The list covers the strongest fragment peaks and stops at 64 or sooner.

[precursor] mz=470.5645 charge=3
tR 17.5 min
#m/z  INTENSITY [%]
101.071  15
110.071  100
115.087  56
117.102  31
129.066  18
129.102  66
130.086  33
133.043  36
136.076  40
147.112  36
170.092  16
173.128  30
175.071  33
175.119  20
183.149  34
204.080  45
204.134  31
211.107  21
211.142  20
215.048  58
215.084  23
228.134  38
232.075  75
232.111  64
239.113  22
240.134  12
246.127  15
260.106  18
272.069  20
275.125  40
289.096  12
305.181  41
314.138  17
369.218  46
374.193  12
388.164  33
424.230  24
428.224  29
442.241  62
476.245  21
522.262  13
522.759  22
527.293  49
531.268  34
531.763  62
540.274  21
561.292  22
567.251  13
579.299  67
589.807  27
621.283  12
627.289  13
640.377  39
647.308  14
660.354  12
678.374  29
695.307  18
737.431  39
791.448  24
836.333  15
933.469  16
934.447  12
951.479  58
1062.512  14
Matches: {"AC[Carbamidomethyl]VQC[Carbamidomethyl]LVHHTGK": "very strong"}
Elemental formula: C58H96N20O17S2 | Backbone bonds with an ion: 9 of 11 | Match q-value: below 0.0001 | Protein match: Integrin beta (MEDL_31257, A0A8S3S6M3) | Measured neutral mass: 1408.672 Da | Order not fixed by the main ion series: A1-C2, L6-V7
Peak annotations: 147.112 [y1] | 204.134 [y2] | 305.181 [y3] | 442.241 [y4] | 579.299 [y5] | 791.448 [y7] | 951.479 [y8] | 476.245 [y8^2] | 540.274 [y9^2] | 589.807 [y10^2] | 232.075 [b2] | 129.102 [y1-H2O] | 130.086 [y1-NH3] | 424.230 [y4-H2O] | 561.292 [y5-H2O] | 660.354 [y6-H2O] | 933.469 [y8-H2O] | 934.447 [y8-NH3] | 1062.512 [y9-NH3] | 531.268 [y9-H2O^2] | 531.763 [y9-NH3^2] | 204.080 [a2] | 228.134 [internal-VQ] | 232.111 [internal-C[Carbamidomethyl]V-CO] | 239.113 [internal-HT] | 260.106 [internal-C[Carbamidomethyl]V] | 275.125 [internal-HH] | 289.096 [internal-QC[Carbamidomethyl]] | 374.193 [internal-VHH] | 388.164 [internal-C[Carbamidomethyl]VQ] | 101.071 [Q immonium] | 110.071 [H immonium] | 133.043 [C(cam) immonium]

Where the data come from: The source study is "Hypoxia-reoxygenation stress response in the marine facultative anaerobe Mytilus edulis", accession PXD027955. Derived from Mytilus edulis. Digestion protease: trypsin. Spectra from Q Exactive.